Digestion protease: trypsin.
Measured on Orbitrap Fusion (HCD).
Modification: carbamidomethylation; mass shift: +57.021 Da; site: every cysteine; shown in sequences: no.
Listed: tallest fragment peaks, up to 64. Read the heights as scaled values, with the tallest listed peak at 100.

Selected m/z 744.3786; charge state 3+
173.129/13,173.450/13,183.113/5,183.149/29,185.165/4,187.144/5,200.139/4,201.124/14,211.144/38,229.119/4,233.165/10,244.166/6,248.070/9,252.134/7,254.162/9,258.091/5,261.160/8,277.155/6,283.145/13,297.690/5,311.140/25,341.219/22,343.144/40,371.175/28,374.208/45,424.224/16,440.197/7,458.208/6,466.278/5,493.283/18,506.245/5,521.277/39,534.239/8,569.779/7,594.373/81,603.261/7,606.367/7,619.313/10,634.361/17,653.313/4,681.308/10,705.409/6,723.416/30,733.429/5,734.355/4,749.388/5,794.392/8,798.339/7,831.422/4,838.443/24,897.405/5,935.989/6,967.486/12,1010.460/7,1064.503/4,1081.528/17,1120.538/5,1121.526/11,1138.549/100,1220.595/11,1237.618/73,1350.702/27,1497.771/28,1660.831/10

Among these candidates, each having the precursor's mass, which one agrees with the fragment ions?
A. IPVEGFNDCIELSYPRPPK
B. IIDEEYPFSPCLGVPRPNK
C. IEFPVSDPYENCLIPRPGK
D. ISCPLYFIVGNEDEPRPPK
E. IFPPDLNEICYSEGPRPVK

D

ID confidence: 99%
Fragment matches: 244.166 (y2 +PK) | 341.219 (y3 +P) | 594.373 (y5 +PR) | 297.690 (y5++) | 723.416 (y6 +E) | 838.443 (y7 +D) | 967.486 (y8 +E) | 1081.528 (y9 +N) | 1138.549 (y10 +G) | 569.779 (y10++) | 1237.618 (y11 +V) | 619.313 (y11++) | 1350.702 (y12 +I) | 1497.771 (y13 +F) | 749.388 (y13++) | 1660.831 (y14 +Y) | 935.989 (y16++ +PL) | 201.124 (b2 +IS) | 458.208 (b4 +CP) | 734.355 (b6 +LY) | 705.409 (y6-H2O) | 1064.503 (y9-NH3) | 1120.538 (y10-H2O) | 1121.526 (y10-NH3) | 1220.595 (y11-NH3) | 183.113 (b2-H2O) | 343.144 (b3-H2O) | 440.197 (b4-H2O) | 173.129 (a2) | 183.149 (int PL-CO) | 211.144 (int PL) | 233.165 (int FI-CO) | 248.070 (int SC) | 254.162 (int PR) | 258.091 (int CP) | 261.160 (int FI) | 277.155 (int LY) | 283.145 (int YF-CO) | 311.140 (int YF) | 371.175 (int CPL) | 374.208 (int PLY) | 424.224 (int LYF) | 521.277 (int PLYF) | 534.239 (int CPLY) | 634.361 (int PLYFI) | 733.429 (int PLYFIV)